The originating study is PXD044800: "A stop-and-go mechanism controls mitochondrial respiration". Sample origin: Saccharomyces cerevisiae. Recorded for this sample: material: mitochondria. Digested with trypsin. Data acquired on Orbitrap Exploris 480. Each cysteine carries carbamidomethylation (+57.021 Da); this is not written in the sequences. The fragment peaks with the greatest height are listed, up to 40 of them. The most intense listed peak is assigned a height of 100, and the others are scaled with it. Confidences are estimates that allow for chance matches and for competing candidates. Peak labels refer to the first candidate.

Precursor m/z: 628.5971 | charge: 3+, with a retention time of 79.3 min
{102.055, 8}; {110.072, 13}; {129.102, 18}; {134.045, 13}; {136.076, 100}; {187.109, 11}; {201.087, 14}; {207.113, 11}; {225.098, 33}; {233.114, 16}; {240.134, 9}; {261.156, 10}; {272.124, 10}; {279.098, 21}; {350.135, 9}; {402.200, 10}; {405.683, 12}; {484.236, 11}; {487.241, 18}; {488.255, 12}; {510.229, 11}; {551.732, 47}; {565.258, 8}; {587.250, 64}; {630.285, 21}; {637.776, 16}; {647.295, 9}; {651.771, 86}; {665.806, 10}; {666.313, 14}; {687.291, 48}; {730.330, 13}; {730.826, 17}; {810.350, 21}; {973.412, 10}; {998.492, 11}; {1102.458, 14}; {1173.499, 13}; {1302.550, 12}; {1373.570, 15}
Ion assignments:
102.055	immonium E
110.072	immonium H
134.045	y1
136.076	immonium Y
201.087	internal EA
225.098	b2
233.114	y2
272.124	internal AEA
279.098	internal YD
350.135	internal AYD
405.683	b7^2+
510.229	b5
551.732	b9^2+
587.250	b10^2+
647.295	b6
651.771	b11^2+
687.291	b12^2+
810.350	b7
973.412	b8
1102.458	b9
1173.499	b10
1302.550	b11
1373.570	b12
First choice: SHGEVHYYEAEAYDVD (99%)
Chemical formula: C83H110N20O31
Calculated monoisotopic mass: 1882.7646 Da
Matched intensity: 73%
Bond coverage: 11 of 15
From protein: External NADH-ubiquinone oxidoreductase 1, mitochondrial (NDE1, P40215)
Position in protein: 177-192
Specificity: one end was not made by the enzyme